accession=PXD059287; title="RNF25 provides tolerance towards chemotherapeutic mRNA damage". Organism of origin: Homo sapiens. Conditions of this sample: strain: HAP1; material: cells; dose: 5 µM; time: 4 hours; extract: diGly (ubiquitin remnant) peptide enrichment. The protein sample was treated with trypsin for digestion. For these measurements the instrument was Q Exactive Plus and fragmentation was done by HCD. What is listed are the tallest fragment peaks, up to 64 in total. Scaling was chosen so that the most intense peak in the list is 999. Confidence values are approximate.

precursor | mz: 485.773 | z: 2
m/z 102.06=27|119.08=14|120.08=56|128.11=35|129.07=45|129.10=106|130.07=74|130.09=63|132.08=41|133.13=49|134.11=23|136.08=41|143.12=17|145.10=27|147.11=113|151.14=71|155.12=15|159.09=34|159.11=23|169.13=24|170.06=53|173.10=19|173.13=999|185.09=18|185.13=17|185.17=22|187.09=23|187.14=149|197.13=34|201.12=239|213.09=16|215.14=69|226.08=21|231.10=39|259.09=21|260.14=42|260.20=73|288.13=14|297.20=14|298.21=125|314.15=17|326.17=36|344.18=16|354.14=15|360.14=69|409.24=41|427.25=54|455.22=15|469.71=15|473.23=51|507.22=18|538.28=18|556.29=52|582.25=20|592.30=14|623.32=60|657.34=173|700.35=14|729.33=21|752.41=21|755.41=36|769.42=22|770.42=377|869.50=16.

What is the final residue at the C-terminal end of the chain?
K = lysine.

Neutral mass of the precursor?
It is 969.531 Da, since (m/z − 1.00728) × 2 gives that value.

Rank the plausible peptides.
TVITEEFK(+4.03) (99%)

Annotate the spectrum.
173.13 [a2]; 770.42 [y6]; 201.12 [b2]; 657.34 [y5]; 187.14 [int. IT-28]; 298.21 [y2]; 151.14 [y1]; 215.14 [int. IT]; 360.14 [int. TEE]; 120.08 [imm(F)]; 427.25 [y3]; 556.29 [y4]; 133.13 [y1-18]; 409.24 [y3-18]; 231.10 [int. TE]; 326.17 [int. ITE-18]; 197.13 [int. IT-18]; 102.06 [imm(E)]; 134.11 [y1-17]; 752.41 [y6-18]; 259.09 [int. EE]; 538.28 [y4-18]; 344.18 [int. ITE]; 869.50 [y7]; 213.09 [int. TE-18]

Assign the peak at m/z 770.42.
Identity of m/z 770.42: y6 - the last 6 residues (ITEEFK), charge 1+.